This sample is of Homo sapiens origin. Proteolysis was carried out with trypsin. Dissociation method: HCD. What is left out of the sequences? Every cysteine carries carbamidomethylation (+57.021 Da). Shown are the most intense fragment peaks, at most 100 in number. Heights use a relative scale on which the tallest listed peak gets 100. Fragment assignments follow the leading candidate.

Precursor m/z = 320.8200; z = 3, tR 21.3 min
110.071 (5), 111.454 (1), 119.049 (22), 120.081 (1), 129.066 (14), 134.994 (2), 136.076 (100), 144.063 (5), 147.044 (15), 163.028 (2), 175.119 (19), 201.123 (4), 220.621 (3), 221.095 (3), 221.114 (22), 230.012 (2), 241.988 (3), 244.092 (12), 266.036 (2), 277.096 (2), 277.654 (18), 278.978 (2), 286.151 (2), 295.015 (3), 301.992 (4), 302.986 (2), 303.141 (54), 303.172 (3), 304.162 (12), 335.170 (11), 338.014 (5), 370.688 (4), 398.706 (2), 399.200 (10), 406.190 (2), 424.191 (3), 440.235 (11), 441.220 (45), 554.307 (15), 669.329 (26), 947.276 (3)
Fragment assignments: y1 +R = 175.119, y2 +Q[+0.9840] = 304.162, y3 +H = 441.220, y3^2+ = 221.114, y4 +I = 554.307, y4^2+ = 277.654, y5 +D = 669.329, y5^2+ = 335.170, y6^2+ +A = 370.688, y7^2+ +G = 399.200, b2 +YG = 221.095, y2-18 = 286.151, y3-17 = 424.191, int. GA = 129.066, int. GAD = 244.092, imm(H) = 110.071, imm(Y) = 136.076
Putative peptide: YGADIHQ[+0.9840]R (0.90)
Molecular formula: C41H61N13O14; Monoisotopic mass: 959.4461 Da; Error: -8.2 ppm; Explained intensity: 67%; Bonds covered: 7 of 7; Protein match: Protein phosphatase 1 regulatory subunit 27 (PPP1R27, Q86WC6); Location: 86-93; Protein's organism: Homo sapiens